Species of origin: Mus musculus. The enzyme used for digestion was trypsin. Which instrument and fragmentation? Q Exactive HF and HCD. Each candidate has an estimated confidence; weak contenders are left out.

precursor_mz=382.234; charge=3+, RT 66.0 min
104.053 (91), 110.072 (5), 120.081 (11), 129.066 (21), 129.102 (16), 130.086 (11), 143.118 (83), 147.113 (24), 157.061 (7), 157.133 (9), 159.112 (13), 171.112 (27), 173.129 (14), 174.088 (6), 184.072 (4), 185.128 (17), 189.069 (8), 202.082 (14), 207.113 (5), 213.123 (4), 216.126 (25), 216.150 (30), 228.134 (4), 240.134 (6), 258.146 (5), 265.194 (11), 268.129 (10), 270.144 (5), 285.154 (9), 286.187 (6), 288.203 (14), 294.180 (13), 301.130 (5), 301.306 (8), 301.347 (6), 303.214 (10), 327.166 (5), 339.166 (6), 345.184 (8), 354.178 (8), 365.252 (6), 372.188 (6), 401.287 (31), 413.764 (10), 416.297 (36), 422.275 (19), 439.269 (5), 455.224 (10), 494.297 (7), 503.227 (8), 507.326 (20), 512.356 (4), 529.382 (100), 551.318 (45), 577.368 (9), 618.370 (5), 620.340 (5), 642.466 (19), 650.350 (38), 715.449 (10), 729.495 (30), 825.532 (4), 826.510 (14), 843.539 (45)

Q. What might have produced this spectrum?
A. MGINSILLRK (confidence 0.99)

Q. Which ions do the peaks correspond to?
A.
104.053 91 imm. M
110.072 5 none
120.081 11 none
129.066 21 none
129.102 16 y1-H2O
130.086 11 y1-NH3
143.118 83 int(GI-CO)
147.113 24 y1
157.061 7 none
157.133 9 none
159.112 13 none
171.112 27 int(GI)
173.129 14 none
174.088 6 int(NS-CO)
184.072 4 int(NS-H2O)
185.128 17 none
189.069 8 b2
202.082 14 int(NS)
207.113 5 none
213.123 4 none
216.126 25 none
216.150 30 none
228.134 4 int(IN)
240.134 6 none
258.146 5 none
265.194 11 y4^2
268.129 10 none
270.144 5 none
285.154 9 int(GIN)
286.187 6 y2-NH3
288.203 14 none
294.180 13 none
301.130 5 none
301.306 8 none
301.347 6 none
303.214 10 y2
327.166 5 none
339.166 6 none
345.184 8 none
354.178 8 none
365.252 6 y6^2
372.188 6 int(GINS)
401.287 31 none
413.764 10 y7-NH3^2
416.297 36 y3
422.275 19 y7^2
439.269 5 none
455.224 10 none
494.297 7 none
503.227 8 b5
507.326 20 y9^2
512.356 4 y4-NH3
529.382 100 y4
551.318 45 none
577.368 9 none
618.370 5 none
620.340 5 none
642.466 19 y5
650.350 38 none
715.449 10 none
729.495 30 y6
825.532 4 y7-H2O
826.510 14 y7-NH3
843.539 45 y7

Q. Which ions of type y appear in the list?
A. y1, y2, y3, y4, y5, y6, y7 and y9.

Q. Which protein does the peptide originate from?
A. Novel acetylcholine receptor chaperone (Tmem35a, Q9D328), residues 57 to 66.

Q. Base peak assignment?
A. At m/z 529.382: y4, corresponding to the last 4 residues (LLRK), charge 1+.

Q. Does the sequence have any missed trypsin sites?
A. 1 found, after R9.